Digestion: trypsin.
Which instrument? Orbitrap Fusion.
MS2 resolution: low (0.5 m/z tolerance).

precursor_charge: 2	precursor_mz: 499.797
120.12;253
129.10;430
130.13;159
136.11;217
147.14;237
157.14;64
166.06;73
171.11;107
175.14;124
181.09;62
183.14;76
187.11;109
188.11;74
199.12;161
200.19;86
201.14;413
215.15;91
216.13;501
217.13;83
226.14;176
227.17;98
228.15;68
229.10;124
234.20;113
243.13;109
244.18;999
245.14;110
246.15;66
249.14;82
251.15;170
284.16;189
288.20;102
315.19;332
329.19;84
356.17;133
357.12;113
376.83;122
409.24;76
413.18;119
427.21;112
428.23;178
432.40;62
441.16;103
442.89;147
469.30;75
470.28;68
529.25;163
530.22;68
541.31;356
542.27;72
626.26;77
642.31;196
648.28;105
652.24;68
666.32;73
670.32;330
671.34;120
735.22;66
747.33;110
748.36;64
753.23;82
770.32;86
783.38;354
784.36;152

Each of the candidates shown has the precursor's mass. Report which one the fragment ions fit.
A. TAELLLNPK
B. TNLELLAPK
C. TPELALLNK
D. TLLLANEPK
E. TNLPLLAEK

B fits best. Matching the b and y ions to the spectrum gives 2 for A, 9 for B, 5 for C, 7 for D and 6 for E.

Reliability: high
Peaks accounted for: 147.14 (y1), 244.18 (y2), 315.19 (y3), 428.23 (y4), 541.31 (y5), 670.32 (y6), 783.38 (y7), 216.13 (b2), 329.19 (b3), 129.10 (y1-H2O), 226.14 (y2-H2O), 652.24 (y6-H2O), 199.12 (b2-NH3), 441.16 (b4-NH3), 666.32 (b6-H2O), 542.27 (y5 13C), 671.34 (y6 13C), 784.36 (y7 13C)